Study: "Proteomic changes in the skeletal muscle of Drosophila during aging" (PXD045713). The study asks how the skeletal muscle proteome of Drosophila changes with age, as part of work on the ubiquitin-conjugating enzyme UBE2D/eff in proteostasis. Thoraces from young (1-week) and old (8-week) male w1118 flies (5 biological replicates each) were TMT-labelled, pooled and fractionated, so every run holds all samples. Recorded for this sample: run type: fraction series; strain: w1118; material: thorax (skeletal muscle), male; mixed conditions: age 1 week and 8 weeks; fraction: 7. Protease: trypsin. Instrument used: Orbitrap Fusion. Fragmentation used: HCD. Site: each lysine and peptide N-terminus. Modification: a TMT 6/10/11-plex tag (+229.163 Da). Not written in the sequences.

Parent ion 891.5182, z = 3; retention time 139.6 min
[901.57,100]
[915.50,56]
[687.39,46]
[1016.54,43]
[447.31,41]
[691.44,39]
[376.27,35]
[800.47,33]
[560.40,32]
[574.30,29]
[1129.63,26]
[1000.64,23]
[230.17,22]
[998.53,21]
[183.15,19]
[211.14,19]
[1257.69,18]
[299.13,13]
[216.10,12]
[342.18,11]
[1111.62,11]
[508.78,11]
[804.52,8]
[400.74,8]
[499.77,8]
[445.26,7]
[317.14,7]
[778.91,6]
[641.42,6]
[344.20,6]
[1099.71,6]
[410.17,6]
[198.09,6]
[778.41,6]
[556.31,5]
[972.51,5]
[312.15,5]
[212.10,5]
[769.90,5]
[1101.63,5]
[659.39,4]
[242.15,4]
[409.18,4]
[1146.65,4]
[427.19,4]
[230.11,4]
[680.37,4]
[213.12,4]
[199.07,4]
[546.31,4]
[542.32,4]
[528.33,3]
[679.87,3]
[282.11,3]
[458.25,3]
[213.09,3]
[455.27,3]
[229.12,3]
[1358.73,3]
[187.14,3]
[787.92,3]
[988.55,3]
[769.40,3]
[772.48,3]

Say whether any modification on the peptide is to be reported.
The answer is no.

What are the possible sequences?
- SQELLDTLQTNTVVPIMLAK, probability 0.99

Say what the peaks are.
901.57 y6, 915.50 b6, 687.39 b4, 1016.54 b7, 447.31 y2, 691.44 y4, 376.27 y1, 800.47 b5, 560.40 y3, 574.30 b3, 1129.63 b8, 1000.64 y7, 230.17 intact tag, 998.53 b7-H2O, 183.15 internal-PI-CO, 211.14 internal-PI, 1257.69 b9, 299.13 internal-TNT-H2O, 216.10 internal-TN, 342.18 internal-PIM, 1111.62 b8-H2O, 804.52 y5, 445.26 b2, 317.14 internal-TNT, 1099.71 y8, 198.09 internal-TN-H2O, 212.10 internal-QT-H2O, 1101.63 a8, 659.39 a4, 242.15 internal-LQ, 230.11 internal-QT, 546.31 a3, 455.27 internal-PIML, 229.12 internal-LD, 1358.73 b10, 988.55 a7, 772.48 a5

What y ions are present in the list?
y1, y2, y3, y4, y5, y6, y7 and y8.

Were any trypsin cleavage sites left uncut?
No, none.

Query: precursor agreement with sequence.
Theory gives m/z 891.5151; the error is then +3.4 ppm.

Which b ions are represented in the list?
b2, b3, b4, b5, b6, b7, b8, b9 and b10.